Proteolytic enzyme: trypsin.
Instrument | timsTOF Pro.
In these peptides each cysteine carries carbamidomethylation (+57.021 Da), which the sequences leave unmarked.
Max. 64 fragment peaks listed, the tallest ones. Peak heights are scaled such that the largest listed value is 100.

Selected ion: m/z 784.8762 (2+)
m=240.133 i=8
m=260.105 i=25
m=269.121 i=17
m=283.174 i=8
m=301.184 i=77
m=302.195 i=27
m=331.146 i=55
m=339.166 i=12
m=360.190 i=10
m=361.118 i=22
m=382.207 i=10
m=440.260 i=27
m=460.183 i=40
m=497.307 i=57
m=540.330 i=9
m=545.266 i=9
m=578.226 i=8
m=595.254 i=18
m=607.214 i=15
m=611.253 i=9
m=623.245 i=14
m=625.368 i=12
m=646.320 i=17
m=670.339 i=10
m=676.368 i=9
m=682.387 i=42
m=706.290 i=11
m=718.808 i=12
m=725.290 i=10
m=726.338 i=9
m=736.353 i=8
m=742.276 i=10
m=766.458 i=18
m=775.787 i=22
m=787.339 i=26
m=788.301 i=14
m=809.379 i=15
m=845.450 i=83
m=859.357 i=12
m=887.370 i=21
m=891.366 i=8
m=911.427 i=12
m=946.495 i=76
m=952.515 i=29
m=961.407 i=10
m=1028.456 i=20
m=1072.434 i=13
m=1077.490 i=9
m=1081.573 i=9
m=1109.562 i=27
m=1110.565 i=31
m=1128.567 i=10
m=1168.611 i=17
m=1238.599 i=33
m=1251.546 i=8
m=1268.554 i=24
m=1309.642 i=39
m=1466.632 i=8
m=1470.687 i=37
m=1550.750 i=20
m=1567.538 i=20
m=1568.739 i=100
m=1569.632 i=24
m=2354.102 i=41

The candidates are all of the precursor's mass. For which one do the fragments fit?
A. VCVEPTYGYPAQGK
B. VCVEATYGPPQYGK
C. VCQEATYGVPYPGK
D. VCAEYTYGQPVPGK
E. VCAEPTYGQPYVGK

D (VCAEYTYGQPVPGK). Matched b and y fragment ions: 2 for A, 2 for B, 4 for C, 16 for D and 6 for E.

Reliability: 99%
Fragment annotation: b2 (260.105) | y3-H2O (283.174) | y3 (301.184) | b3 (331.146) | int(CAE) (361.118) | int(GQPV) (382.207) | b4 (460.183) | y5 (497.307) | a5 (595.254) | b5 (623.245) | y6 (625.368) | y12-H2O^2 (646.320) | y7 (682.387) | b6-H2O (706.290) | y13-H2O^2 (726.338) | y8 (845.450) | a7 (859.357) | b7 (887.370) | y9 (946.495) | b9 (1072.434) | y10 (1109.562) | y10+i (1110.565) | y11 (1238.599) | b11-NH3 (1251.546) | b11 (1268.554) | y12 (1309.642) | parent (1568.739)